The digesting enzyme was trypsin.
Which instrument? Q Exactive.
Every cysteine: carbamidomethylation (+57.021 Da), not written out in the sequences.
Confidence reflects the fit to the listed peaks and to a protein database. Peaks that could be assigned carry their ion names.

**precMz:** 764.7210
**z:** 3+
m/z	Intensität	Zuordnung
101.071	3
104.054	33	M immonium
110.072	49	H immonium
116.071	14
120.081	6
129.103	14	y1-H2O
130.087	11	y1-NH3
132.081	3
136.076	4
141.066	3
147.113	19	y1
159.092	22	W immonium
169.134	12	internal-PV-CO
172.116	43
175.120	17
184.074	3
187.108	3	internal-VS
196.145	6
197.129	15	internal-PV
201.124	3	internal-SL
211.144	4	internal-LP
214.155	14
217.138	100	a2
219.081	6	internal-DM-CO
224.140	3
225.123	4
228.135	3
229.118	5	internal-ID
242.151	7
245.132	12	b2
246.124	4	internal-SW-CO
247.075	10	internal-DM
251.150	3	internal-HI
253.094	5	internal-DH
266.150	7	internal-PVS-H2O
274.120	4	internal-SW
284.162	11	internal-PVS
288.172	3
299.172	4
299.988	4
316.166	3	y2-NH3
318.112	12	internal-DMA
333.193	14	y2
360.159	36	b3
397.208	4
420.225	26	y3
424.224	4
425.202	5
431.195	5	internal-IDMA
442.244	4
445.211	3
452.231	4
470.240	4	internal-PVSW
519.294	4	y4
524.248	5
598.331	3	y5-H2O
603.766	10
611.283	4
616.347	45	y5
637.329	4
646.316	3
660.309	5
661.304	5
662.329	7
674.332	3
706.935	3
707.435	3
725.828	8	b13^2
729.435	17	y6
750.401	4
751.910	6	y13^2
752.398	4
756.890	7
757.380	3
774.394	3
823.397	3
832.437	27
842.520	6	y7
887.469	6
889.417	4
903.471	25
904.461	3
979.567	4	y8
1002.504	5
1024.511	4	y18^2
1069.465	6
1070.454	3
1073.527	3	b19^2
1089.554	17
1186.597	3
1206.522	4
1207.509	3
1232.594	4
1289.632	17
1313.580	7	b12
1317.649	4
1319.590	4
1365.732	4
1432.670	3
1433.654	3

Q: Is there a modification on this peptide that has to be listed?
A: No, there is none to report.

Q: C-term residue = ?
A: Residue: lysine (K).

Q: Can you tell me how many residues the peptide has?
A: 20 residues.

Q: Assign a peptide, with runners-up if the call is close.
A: MIDMALDHGSLEHILPVSWK
Confidence: 99%

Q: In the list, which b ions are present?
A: b2, b3, b12, b13 and b19.

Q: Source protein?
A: Nicotinate-nucleotide pyrophosphorylase [carboxylating] (NCU02998, V5IRG7), residues 1 to 20.